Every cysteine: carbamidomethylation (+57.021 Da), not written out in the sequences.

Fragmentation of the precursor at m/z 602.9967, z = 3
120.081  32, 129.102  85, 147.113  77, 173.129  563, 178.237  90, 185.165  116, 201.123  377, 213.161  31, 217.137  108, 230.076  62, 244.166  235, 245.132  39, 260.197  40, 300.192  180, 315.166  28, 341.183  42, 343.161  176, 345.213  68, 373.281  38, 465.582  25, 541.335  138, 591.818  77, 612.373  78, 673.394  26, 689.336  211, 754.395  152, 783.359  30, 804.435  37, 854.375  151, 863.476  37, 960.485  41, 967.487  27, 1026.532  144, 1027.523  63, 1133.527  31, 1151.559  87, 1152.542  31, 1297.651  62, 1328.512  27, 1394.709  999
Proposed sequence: TVVLPN[Deamidated]GVYNHAPVTPK
Assignment confidence: 99%
Calculated monoisotopic mass: 1805.9676 Da
Precursor mass error: +0.4 ppm
Bond coverage: 12 of 16
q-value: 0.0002
Protein: Inner centromere protein A isoform X1 (LOC113502905, A0A7E5WIE1)
Position in protein: 411-427
Observed mass: 1805.968 Da
Residues the ladder does not order: T1-V2, G7-V8, N10-H11, P13-V14
Ion assignments:
ion	m/z
y1-H2O	129.102
y1	147.113
a2	173.129
internal VL-CO	185.165
b2	201.123
internal VL	213.161
y2	244.166
b3	300.192
y3	345.213
y5	541.335
y11++	591.818
y6	612.373
y14++	754.395
y8	863.476
y9	1026.532
y12	1297.651
y13	1394.709

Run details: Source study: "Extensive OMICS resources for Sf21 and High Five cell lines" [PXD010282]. The study's record names Spodoptera frugiperda and Trichoplusia ni. Experimental condition: strain: High Five; material: cells; extract: tryptic peptides, high pH reversed-phase prefractionated; method: MaxQuant Andromeda peak list, HCD FTMS. Proteins were digested with trypsin. Fragments with a clear isotope pattern were recalculated as singly charged ions.